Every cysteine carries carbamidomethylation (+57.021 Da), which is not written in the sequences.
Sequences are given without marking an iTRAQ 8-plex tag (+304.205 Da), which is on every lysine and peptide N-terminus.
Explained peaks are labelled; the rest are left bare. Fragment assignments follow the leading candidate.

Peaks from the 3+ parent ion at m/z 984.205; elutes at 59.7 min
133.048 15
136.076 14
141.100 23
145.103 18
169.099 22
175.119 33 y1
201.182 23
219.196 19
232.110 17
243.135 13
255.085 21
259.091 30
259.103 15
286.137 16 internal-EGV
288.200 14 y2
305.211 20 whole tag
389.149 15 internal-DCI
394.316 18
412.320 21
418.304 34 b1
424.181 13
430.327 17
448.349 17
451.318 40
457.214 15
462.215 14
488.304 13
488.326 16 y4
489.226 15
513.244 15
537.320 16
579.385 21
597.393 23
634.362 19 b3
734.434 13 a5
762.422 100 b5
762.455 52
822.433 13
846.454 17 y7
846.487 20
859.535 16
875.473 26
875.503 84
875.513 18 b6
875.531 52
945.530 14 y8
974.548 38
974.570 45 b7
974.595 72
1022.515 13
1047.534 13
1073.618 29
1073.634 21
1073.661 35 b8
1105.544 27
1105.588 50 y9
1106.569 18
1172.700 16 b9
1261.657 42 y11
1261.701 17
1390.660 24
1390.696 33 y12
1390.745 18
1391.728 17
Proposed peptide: ITDGALVVVDCIEGVCVQTETVLR [firm, 99%]
Formula: C119[13C]7H216N33[15N]O42S2
Bond coverage: 15 of 23
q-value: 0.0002
Neutral mass: 2949.593 Da
Order taken from the database: T2-D3, G4-A5, D10-I12, G14-V15, Q18-E20, T21-V22

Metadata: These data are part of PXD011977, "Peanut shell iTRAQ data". Sample origin: Arachis hypogaea. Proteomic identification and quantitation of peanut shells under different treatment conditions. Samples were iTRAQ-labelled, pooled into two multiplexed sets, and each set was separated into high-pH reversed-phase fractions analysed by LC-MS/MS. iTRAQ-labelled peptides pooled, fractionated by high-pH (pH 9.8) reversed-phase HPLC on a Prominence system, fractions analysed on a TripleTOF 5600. Sample details: run type: fraction series; material: shell; extract: high-pH reversed-phase peptide fraction; itraq channels: mixed treatment conditions. Protein cleavage by trypsin. MS/MS acquired on TripleTOF 5600.